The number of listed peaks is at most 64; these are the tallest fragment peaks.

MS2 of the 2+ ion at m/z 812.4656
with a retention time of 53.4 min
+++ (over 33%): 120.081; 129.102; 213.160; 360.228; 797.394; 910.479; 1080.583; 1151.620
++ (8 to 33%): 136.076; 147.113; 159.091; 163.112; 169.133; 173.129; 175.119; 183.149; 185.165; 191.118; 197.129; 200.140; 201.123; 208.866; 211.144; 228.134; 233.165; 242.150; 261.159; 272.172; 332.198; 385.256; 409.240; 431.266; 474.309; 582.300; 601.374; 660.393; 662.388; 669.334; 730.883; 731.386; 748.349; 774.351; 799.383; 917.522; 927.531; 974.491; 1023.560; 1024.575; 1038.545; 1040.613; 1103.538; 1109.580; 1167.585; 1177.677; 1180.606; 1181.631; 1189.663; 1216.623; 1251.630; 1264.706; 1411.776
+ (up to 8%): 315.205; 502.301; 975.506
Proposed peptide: IVFLAGILQSPFYR
ID confidence: high
Modifications: none
Molecular formula: C80H122N18O18
Precursor error: -1.1 ppm
Bonds covered: 10 of 13
Observed mass: 1622.917 Da
Stretches of unproven order: I1-V2, P11-Y13
Peak identities:
- y_1+, 175.119
- y_4+, 582.300
- y_5+, 669.334
- y_6+, 797.394
- y_7+, 910.479
- y_8+, 1023.560
- y_9+, 1080.583
- y_10+, 1151.620
- y_11+, 1264.706
- y_12+, 1411.776
- b_2+, 213.160
- b_3+, 360.228
- b_6+, 601.374
- a_2+, 185.165
- int(FL-CO), 233.165
- int(LQ), 242.150
- int(FL), 261.159
- int(FLA), 332.198
- int(VFLA), 431.266
- Imm-F, 120.081
- Imm-Y, 136.076

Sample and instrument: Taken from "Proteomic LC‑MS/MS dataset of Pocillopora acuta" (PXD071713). Biological source: Pocillopora acuta. The sample: material: whole larvae (pool of 10); time: stage 4 settler. For digestion, trypsin was used. Instrument and fragmentation method: Q Exactive HF, HCD.